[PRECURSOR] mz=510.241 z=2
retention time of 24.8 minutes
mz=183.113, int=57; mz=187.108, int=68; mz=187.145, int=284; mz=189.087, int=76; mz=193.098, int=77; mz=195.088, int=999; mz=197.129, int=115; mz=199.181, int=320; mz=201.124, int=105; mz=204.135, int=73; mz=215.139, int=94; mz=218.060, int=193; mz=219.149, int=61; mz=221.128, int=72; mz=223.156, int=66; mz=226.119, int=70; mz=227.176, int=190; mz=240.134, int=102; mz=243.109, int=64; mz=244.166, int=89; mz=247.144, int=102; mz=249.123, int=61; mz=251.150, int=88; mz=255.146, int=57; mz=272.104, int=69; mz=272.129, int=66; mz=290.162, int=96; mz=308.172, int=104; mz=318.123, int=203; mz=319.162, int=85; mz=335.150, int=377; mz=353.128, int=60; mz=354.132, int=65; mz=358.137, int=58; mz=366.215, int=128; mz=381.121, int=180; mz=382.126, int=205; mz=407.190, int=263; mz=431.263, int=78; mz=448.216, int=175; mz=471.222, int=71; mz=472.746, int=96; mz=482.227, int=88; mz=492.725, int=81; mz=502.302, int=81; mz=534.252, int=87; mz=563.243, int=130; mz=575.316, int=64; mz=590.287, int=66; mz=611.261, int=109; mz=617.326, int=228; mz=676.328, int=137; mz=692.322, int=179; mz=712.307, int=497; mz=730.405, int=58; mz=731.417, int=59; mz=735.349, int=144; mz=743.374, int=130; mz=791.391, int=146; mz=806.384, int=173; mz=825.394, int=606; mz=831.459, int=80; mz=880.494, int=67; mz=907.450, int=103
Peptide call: GHLTFEC(+57.02)R
Match probability: 95%
Calculated mass: 1018.4654 Da
Bonds covered: 4 of 7
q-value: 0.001
Protein match: Protein SREK1IP1 (SREK1IP1, Q8N9Q2)
Neutral mass: 1018.467 Da
Explained peaks: 195.088 b2, 825.394 y6, 712.307 y5, 335.150 y2, 318.123 y2-NH3, 611.261 y4, 308.172 b3, 290.162 b3-H2O

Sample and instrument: Enzymatic digestion was performed using trypsin. Instrument: Q Exactive; fragmentation: HCD.